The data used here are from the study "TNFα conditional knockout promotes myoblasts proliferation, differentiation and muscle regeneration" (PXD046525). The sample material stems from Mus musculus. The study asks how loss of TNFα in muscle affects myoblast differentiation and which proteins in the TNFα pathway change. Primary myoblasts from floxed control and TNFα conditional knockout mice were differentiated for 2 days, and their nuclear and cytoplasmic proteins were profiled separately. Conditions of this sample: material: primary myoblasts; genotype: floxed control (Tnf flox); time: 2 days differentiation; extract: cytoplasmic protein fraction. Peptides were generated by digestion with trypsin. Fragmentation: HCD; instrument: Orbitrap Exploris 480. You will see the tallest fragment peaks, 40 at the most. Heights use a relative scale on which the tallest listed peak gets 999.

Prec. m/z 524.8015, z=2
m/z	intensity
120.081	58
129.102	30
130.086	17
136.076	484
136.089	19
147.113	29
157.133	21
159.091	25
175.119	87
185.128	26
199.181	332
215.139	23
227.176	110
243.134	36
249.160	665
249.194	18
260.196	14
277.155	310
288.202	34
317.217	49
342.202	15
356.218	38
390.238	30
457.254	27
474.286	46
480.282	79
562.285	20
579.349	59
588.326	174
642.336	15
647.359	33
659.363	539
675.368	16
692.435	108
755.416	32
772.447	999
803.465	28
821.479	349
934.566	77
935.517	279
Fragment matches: y1 +R (175.119), y2 +I (288.202), y3 +W (474.286), y4 +N (588.326), y5 +A (659.363), y6 +L (772.447), y7 +Y (935.517), b2 +LY (277.155), b3 +L (390.238), y3-NH3 (457.254), y5-NH3 (642.336), y6-NH3 (755.416), a2 (249.160), int. LA-CO (157.133), int. LA (185.128), Y immonium (136.076), W immonium (159.091)
Match: LYLANWIR [0.99]
Calculated mass: 1047.5866 Da | Error: +1.8 ppm | Bond coverage: 7 of 7 | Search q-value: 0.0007 | From protein: ER lumen protein-retaining receptor 3 (Kdelr3, Q8R1L4) | Residues: 161-168 | Measured neutral mass: 1047.588 Da | Specificity: one end was not made by the enzyme